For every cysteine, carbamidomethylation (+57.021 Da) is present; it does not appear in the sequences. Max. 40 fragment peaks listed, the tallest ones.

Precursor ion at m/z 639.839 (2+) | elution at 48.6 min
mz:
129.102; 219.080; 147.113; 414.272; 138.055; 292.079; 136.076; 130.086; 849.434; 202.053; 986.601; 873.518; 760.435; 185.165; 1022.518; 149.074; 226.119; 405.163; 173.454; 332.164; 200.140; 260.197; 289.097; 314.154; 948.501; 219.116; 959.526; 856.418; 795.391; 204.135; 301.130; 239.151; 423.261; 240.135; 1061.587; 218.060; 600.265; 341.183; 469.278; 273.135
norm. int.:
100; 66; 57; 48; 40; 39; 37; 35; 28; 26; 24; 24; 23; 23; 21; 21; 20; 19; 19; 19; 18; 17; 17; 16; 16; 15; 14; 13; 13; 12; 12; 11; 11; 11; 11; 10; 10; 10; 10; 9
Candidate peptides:
1) KQNIENEYIK [99%]
Formula: C56H91N15O19
Calculated mass: 1277.6616 Da
Intensity explained: 35%
Backbone bonds with an ion: 5 of 9
From protein: Fic family protein (HMPREF0397_1493, D5RE58)
Position in protein: 15-24
Observed mass: 1277.663 Da
Order not fixed by the main ion series: K1-Q2, N3-I4, E5-E7
Fragment matches:
y1-18	129.10
y1-17	130.09
Imm-Y	136.08
y1	147.11
b2-18	239.15
b2-17	240.14
y2	260.20
y3	423.26
y6	795.39
b7	856.42
y8	1022.52
Apparently also in the isolation window: MCLIVDRDKK, 2+, precursor 639.34. Ions: b2 292.08, b3 405.16, y6 760.44, y7 873.52, y8 986.60

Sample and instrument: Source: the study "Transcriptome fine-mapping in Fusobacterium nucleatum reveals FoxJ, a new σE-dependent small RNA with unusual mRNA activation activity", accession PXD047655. The sample was obtained from Fusobacterium nucleatum subsp. nucleatum ATCC 23726. Gel band excision with in-gel trypsin digestion, or reduction/alkylation, acetone precipitation, Lys-C/trypsin digestion of total protein; nanoLC-MS/MS on Orbitrap Fusion ETD with EASY-nLC 1000; MaxQuant label-free quantification. Recorded for this sample: strain: ATCC 23726; material: cells; genome: NZ_CP028109.1. The proteins were cleaved with trypsin. Data were collected with HCD fragmentation on Orbitrap Fusion.